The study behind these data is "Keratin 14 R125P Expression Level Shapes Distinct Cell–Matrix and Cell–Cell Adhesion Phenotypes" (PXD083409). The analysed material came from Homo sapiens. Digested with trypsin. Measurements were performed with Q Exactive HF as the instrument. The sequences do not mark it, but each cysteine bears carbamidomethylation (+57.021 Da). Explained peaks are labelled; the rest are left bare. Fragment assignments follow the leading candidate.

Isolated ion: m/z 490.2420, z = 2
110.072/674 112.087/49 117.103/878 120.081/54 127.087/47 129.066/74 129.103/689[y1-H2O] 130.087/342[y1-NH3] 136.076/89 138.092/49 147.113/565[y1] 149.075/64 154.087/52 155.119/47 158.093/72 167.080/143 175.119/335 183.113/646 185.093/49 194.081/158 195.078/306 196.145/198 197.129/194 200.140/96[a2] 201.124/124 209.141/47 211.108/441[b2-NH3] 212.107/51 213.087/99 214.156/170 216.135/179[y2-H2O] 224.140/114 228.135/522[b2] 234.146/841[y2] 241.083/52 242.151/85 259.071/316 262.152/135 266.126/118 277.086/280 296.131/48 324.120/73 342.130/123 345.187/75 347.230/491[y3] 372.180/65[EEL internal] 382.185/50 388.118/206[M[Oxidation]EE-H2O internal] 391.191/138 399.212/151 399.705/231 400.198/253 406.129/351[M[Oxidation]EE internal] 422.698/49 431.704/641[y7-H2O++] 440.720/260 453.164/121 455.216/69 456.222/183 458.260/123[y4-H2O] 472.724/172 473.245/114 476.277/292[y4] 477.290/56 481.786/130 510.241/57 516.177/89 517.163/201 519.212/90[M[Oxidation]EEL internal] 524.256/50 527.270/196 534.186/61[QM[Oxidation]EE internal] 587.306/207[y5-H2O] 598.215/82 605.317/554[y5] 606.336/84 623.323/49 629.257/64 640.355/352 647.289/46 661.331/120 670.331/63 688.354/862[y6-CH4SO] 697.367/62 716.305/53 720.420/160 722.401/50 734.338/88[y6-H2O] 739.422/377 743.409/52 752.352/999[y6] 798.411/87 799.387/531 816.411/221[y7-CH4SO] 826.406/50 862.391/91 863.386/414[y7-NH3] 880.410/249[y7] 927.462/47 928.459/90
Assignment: VQM[Oxidation]EELSK (confident)
Modified residues: oxidation on M3; Theoretical neutral mass: 978.4692 Da; Mass error: +0.3 ppm; Bond coverage: 7 of 7; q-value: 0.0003; From protein: Plectin (PLEC, Q15149); Position in protein: 2372-2379; Residues the ladder does not order: none